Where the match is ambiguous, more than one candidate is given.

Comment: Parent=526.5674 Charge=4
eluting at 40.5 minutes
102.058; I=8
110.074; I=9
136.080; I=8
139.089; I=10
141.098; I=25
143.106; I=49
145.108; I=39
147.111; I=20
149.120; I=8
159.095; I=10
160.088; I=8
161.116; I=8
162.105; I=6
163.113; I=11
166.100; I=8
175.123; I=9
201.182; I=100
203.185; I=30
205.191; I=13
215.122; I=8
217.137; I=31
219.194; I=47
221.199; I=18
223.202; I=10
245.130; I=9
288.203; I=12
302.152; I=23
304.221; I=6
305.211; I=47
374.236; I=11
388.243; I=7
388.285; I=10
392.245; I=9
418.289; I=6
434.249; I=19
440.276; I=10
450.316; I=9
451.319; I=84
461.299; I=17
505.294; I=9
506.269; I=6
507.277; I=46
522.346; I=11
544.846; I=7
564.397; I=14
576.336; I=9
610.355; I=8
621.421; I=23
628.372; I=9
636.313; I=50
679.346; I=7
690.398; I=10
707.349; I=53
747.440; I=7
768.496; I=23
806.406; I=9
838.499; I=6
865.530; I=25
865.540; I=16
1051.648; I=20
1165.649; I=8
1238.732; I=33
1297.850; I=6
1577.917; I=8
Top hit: [+304.2054]-SDEAVK[+304.2054]PFGLK[+304.2054]
Assignment confidence: 99%
Runners-up: -
Modified residues: an iTRAQ 8-plex tag on the N-terminus, an iTRAQ 8-plex tag on K6 and an iTRAQ 8-plex tag on K11
Formula: C75[13C]21H159N22[15N]3O26
Precursor error: -4.7 ppm
Bond coverage: 10 of 10
Order taken from the database: none
Peak identities: 451.319 = y(1)+ | 707.349 = b(4)+ | 636.313 = b(3)+ | 305.211 = cleaved tag | 507.277 = b(2)+ | 1238.732 = b(6)+ | 621.421 = y(3)+ | 302.152 = PFG internal | 768.496 = y(4)+ | 865.540 = y(5)+ | 564.397 = y(2)+ | 806.406 = b(5)+ | 392.245 = b(1)+ | 1297.850 = y(6)+

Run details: Source species: Homo sapiens. Sample conditions: strain: Calu-3; material: cells. Proteolysis: trypsin. MS used: TripleTOF 5600.